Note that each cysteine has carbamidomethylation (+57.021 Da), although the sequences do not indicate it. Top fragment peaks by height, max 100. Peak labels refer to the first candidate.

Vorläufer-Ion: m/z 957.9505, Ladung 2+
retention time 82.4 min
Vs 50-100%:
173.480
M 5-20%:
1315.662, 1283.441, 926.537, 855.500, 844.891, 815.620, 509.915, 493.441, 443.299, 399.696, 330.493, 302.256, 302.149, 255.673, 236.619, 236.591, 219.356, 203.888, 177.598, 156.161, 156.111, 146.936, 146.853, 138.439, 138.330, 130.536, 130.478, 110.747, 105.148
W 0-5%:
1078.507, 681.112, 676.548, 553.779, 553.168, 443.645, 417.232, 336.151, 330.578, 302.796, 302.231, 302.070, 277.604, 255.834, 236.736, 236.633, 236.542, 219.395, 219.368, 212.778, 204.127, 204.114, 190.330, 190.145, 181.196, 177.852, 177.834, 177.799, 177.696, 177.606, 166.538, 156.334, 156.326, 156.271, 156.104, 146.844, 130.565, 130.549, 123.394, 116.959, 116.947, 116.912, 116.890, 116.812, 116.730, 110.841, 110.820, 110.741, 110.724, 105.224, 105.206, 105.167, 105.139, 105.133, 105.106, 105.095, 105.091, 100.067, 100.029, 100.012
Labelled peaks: y7 (855.500), y8 (926.537), y11 (1315.662)
Ranking:
* NLPDCMEEAPLEEVIR 0.60
* other 0.40
Precursor neutral mass: 1913.886 Da

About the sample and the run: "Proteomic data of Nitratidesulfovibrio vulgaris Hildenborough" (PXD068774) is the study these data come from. The sample was obtained from Nitratidesulfovibrio vulgaris str. Hildenborough. The sample: strain: Hildenborough DSM 644; material: whole cell pellet; treatment: no sulfamethoxazole; dose: 0 µM; medium: hydrogen, acetate, sulfate; time: day 31, late stationary phase; extract: tryptic digest of crude extract. Digest: trypsin. Spectra were acquired by HCD fragmentation; the instrument was Orbitrap Fusion.